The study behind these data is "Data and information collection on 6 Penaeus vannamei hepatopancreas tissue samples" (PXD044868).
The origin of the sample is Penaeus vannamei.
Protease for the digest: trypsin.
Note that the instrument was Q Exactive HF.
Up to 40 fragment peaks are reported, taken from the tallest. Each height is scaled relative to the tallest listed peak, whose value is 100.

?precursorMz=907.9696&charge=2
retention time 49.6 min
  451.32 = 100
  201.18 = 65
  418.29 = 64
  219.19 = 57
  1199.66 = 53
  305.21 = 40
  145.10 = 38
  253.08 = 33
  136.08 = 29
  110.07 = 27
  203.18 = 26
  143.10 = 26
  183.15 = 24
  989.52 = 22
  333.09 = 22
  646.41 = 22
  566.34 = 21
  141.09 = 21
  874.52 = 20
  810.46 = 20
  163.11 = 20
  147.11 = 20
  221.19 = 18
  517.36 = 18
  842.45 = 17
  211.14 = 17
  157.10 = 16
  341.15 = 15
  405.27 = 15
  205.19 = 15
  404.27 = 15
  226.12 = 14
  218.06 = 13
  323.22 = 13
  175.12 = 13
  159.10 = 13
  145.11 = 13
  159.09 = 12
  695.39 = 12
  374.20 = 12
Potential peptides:
* LADGC[Carbamidomethyl]VPIFFEDK[iTRAQ8plex] (99%)
Modifications: carbamidomethylation on C5 and an iTRAQ 8-plex tag on K13
Monoisotopic mass: 1813.9227 Da
Error: +1.1 ppm
Backbone bonds with an ion: 6 of 12
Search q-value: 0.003
Neutral mass: 1813.925 Da
Stretches of unproven order: L1-V6, P7-I8
What each peak is: 451.32: y1, 1199.66: y7, 989.52: y5, 333.09: DGC[Carbamidomethyl] internal, 566.34: y2, 842.45: y4, 695.39: y3